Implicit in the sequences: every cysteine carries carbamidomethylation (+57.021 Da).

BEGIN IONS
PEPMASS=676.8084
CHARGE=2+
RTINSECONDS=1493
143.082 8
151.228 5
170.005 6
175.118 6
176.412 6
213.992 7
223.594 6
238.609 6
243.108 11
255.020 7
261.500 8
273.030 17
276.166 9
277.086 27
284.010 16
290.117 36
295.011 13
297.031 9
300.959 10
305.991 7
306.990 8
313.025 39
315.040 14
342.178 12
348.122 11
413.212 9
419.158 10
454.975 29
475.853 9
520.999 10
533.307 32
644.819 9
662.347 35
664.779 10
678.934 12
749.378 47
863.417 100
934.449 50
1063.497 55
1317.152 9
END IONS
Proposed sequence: AAM[Oxidation]EANSEGSLTR - 99%
Monoisotopic mass: 1351.6038 Da
Organism: Homo sapiens
Observed mass: 1351.602 Da
Residues whose order the peaks leave open: G9-L11
Assignments: b2 = 143.082, y1 = 175.118, y2 = 276.166, M[Oxidation]E internal = 277.086, b3 = 290.117, AM[Oxidation]E internal = 348.122, b4 = 419.158, y5 = 533.307, y6 = 662.347, y7 = 749.378, y8 = 863.417, y9 = 934.449, y10 = 1063.497

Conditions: The sample was sourced from Homo sapiens. Ion dissociation was performed by HCD.